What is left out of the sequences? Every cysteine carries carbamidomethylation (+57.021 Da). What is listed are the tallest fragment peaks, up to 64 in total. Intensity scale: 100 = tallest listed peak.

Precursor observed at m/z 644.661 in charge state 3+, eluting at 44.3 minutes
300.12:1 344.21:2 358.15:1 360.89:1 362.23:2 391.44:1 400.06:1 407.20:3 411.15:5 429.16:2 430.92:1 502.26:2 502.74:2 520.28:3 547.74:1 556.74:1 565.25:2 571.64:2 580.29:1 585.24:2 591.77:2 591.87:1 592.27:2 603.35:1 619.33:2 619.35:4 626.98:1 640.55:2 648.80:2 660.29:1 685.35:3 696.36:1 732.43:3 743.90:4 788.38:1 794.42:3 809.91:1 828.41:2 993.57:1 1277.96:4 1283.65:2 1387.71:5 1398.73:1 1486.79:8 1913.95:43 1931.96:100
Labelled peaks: 407.20 -> y3 +EMK, 520.28 -> y4 +I, 619.35 -> y5 +V, 732.43 -> y6 +I, 1387.71 -> y12, 1486.79 -> y13 +V, 743.90 -> y13++, 794.42 -> y14++ +T, 660.29 -> b6, 788.38 -> b7 +K, 565.25 -> b10++ +PED, 502.26 -> y4-H2O, 685.35 -> y12-H2O++, 429.16 -> b4-NH3, 556.74 -> b10-NH3++, 591.77 -> b11-H2O++, 592.27 -> b11-NH3++, 648.80 -> b12-NH3++, 1931.96 -> precursor
Suggested sequence: QN[Deamidated]TTVDKPEDAIVIEMK
Confidence: fairly high
Also possible: Q[Deamidated]NTTVDKPEDAIVIEMK (very low)
These differ only in where the modification sits.
Modifications: deamidation on N2
Molecular formula: C82H138N20O31S
Bonds covered: 10 of 16
Protein: Proliferating cellular nuclear antigen 1 (PCNA, Q9M7Q7)
Residues: 184-200
Residues the ladder does not order: Q1-T3, P8-D10, E15-K17

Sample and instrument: The specimen is from Arabidopsis thaliana. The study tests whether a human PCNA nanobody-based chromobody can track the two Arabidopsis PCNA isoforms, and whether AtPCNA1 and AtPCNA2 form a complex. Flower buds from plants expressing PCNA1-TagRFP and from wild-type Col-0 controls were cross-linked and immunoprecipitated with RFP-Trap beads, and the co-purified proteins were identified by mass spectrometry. Conditions of this sample: material: flower buds; genotype: pPCNA1-PCNA1-TagRFP expressing; treatment: pull-down with RFP-Trap; extract: formaldehyde cross-linked RFP-Trap immunoprecipitate. Digested with trypsin. Instrument | timsTOF Pro 2.